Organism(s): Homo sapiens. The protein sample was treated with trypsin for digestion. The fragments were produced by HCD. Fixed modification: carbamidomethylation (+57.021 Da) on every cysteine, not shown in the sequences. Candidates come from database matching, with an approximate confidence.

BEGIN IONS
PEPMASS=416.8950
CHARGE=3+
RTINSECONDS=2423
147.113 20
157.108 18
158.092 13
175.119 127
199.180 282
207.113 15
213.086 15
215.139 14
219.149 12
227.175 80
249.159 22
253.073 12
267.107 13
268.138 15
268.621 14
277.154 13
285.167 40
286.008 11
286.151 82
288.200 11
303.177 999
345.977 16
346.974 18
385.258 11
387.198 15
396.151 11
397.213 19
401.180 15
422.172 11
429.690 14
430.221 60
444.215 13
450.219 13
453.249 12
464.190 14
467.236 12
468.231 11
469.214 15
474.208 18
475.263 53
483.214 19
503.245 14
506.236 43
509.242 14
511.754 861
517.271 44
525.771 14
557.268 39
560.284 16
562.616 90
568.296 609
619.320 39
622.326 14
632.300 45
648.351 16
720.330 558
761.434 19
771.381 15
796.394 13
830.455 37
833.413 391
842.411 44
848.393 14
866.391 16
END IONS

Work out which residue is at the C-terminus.
Arginine [R].

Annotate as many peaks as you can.
  175.119 y1 +R
  303.177 y2 +Q
  517.271 y4 +VD
  632.300 y5 +D
  430.221 y7^2+ +AR
  511.754 y8^2+ +Y
  568.296 y9^2+ +L
  227.175 b2 +IL
  157.108 y1-18
  158.092 y1-17
  285.167 y2-18
  286.151 y2-17
  401.180 y3-17
  842.411 y7-17
  503.245 y8-17^2+
  199.180 a2
  249.159 int(LY-28)
  277.154 int(LY)
  506.236 int(YARD)

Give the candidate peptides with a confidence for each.
ILYARDVDQR
Conf.: very high
Alternative assignments: -

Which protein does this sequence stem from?
COP9 signalosome complex subunit 1 (GPS1, Q13098), residues 423 to 432.